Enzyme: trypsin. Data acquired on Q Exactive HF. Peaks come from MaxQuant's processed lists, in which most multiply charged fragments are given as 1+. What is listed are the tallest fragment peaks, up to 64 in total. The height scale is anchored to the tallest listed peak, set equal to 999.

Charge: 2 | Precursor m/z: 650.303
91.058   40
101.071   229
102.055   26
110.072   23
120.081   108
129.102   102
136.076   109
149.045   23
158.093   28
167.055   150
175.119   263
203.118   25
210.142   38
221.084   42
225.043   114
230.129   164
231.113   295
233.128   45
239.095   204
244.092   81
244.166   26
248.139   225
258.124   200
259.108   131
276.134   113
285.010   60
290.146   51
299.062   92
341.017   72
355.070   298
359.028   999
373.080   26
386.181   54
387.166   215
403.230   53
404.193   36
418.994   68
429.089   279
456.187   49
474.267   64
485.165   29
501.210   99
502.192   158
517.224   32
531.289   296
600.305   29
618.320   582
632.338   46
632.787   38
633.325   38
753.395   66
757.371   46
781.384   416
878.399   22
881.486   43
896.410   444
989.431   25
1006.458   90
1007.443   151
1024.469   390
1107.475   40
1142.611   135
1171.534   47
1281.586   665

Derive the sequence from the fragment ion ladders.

For precursor m/z 650.303 and charge 2+: neutral mass 1298.591 Da.

y ladder (C-terminus first), start = water + proton (19.018):
y1 175.119: +156.101 = R
y2 290.146: +115.027 = D
y3 403.230: +113.084 = L/I
y4 474.267: +71.037 = A
y5 531.289: +57.022 = G
y6 618.320: +87.031 = S
y7 781.384: +163.064 = Y
y8 896.410: +115.026 = D
y9 1024.469: +128.059 = Q
y10 1171.534: +147.065 = F
MH+ - last y ion: 128.06 = Q

b ladder from the N-terminus, baseline proton = 1.007:
b2 276.134: +275.127 = a gap, perhaps F + Q, or K + M(+15.99)
b3 404.193: +128.059 = Q

Peptide matched to the spectrum: QFQDYSGALDR, computed mass 1298.589 Da. The ladders do not distinguish L from I.

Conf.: 99%
Fragment ions: 101.071 is a1+ | 120.081 is F immonium | 136.076 is Y immonium | 158.093 is y1-NH3+ | 175.119 is y1+ | 244.092 is QD internal | 248.139 is a2+ | 258.124 is b2-H2O+ | 259.108 is b2-NH3+ | 276.134 is b2+ | 290.146 is y2+ | 386.181 is b3-H2O+ | 387.166 is b3-NH3+ | 403.230 is y3+ | 404.193 is b3+ | 474.267 is y4+ | 501.210 is b4-H2O+ | 502.192 is b4-NH3+ | 531.289 is y5+ | 600.305 is y6-H2O+ | 618.320 is y6+ | 781.384 is y7+ | 878.399 is y8-H2O+ | 896.410 is y8+ | 1006.458 is y9-H2O+ | 1007.443 is y9-NH3+ | 1024.469 is y9+ | 1107.475 is b10-H2O+ | 1171.534 is y10+